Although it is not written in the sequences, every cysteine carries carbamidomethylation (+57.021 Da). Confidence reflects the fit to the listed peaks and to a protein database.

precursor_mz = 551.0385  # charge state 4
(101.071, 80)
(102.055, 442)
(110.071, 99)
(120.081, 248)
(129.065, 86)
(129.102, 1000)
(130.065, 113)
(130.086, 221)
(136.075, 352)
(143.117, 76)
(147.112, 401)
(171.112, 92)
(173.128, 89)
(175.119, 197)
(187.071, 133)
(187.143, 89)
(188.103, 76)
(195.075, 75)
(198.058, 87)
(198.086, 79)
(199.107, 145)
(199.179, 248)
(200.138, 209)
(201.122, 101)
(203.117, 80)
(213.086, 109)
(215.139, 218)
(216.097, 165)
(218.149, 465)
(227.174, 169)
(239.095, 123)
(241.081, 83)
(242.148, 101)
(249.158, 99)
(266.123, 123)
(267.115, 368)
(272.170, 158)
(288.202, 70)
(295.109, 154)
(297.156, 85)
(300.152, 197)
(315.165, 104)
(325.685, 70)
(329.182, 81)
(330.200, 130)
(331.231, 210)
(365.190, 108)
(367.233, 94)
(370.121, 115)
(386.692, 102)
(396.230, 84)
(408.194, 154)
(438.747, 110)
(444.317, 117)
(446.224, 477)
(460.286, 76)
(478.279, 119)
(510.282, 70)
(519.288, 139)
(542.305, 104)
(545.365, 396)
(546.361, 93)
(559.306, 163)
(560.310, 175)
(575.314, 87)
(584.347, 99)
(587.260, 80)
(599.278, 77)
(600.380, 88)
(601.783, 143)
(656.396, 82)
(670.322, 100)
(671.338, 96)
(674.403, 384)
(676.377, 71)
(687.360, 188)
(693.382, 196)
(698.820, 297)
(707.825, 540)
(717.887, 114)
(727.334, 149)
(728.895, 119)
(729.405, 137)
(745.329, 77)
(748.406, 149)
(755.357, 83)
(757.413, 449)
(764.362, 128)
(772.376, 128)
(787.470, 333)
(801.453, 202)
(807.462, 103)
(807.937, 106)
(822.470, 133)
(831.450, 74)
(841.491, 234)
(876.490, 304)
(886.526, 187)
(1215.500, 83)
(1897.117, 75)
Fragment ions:
147.112	y1 +K
218.149	y2 +A
331.231	y3 +L
444.317	y4 +L
545.365	y5 +T
674.403	y6 +E
693.382	y12++
728.895	y13++ +A
757.413	y14++ +G
807.937	y15++ +T
200.138	b2 +AK
329.182	b3 +E
587.260	b5 +EE
745.329	b7 +TG
601.783	b11++
707.825	b13++ +PD
764.362	b14++ +L
129.102	y1-H2O
130.086	y1-NH3
201.122	y2-NH3
656.396	y6-H2O
748.406	y14-H2O++
727.334	b7-H2O
698.820	b13-H2O++
755.357	b14-H2O++
102.055	immonium E
Top candidate: AKEEETGATREPDLETLLAK (prob. 99%)
PTMs: none
Molecular formula: C93H157N25O36
Calculated monoisotopic mass: 2200.1223 Da
Residues the ladder does not order: A1-K2, T9-E11, P12-D13
Likely co-fragmented peptide: EGLLQLPSDK/2 at m/z 550.30, with b2 187.071, b3 300.152, y4 446.224, y5 559.306, y6 687.360

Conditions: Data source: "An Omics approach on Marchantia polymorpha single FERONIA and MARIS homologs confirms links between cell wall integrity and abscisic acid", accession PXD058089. Species of origin: Marchantia polymorpha. The sample: run type: fraction series; material: thallus with rhizoids; pooled conditions: Tak-1, Tak-2, Mpfer-1, Mpmri-1; extract: strong cation exchange fractionation; fraction: SCX fraction 8. Digestion: trypsin. The peptide ions were fragmented by HCD; the mass spectrometer was Q Exactive Plus.